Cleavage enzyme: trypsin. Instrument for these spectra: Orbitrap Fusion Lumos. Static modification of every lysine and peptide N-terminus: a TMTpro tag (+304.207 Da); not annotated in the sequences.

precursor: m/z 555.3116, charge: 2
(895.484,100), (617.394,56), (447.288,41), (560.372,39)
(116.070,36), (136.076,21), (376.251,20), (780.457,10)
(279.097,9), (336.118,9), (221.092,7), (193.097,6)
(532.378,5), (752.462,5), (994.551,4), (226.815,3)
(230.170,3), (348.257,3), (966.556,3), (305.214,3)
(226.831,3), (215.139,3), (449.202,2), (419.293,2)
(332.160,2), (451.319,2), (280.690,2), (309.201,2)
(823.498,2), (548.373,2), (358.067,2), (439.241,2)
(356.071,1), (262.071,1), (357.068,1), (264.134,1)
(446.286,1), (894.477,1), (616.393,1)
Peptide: AALGYDVP, probability 99%
Formula: C45[13C]7H81N9[15N]2O15; Precursor mass error: -0.2 ppm; Share of listed intensity explained: 92%; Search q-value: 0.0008; Precursor neutral mass: 1108.609 Da; Residues whose order the peaks leave open: none
Fragment assignments:
- 116.070: y1
- 215.139: y2
- 376.251: b1
- 447.288: b2
- 560.372: b3
- 617.394: b4
- 780.457: b5
- 895.484: b6
- 994.551: b7
- 348.257: a1
- 419.293: a2
- 532.378: a3
- 752.462: a5
- 966.556: a7
- 193.097: int. GY-CO
- 221.092: int. GY
- 279.097: int. YD
- 336.118: int. GYD
- 449.202: int. LGYD
- 136.076: immonium Y
- 305.214: tag ion